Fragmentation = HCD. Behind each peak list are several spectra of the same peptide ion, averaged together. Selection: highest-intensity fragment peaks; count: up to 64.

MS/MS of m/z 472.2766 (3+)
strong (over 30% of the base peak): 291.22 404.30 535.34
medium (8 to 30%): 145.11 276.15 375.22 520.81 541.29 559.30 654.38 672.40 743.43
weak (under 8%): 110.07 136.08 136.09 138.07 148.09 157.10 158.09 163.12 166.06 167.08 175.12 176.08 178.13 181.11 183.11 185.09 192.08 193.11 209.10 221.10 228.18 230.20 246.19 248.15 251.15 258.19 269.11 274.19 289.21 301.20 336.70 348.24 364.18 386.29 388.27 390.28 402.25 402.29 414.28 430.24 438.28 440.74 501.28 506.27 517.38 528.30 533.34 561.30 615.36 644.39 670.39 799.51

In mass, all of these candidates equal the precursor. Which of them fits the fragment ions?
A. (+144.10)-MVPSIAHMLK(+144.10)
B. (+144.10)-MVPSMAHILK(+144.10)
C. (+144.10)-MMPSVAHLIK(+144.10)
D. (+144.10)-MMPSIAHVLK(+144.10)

The peptide is (+144.10)-MVPSIAHMLK(+144.10) (A).

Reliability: near certain, 99%
Ions assigned: 291.22 is y1; 404.30 is y2; 535.34 is y3; 336.70 is y4++; 520.81 is y8++; 276.15 is b1; 375.22 is b2; 559.30 is b4; 743.43 is b6; 440.74 is b7++; 506.27 is b8++; 274.19 is y1-NH3; 386.29 is y2-H2O; 541.29 is b4-H2O; 654.38 is b5-H2O; 248.15 is a1; 157.10 is int PS-CO; 167.08 is int PS-H2O; 181.11 is int AH-CO; 185.09 is int PS; 209.10 is int AH; 269.11 is int HM; 110.07 is immonium H; 145.11 is tag ion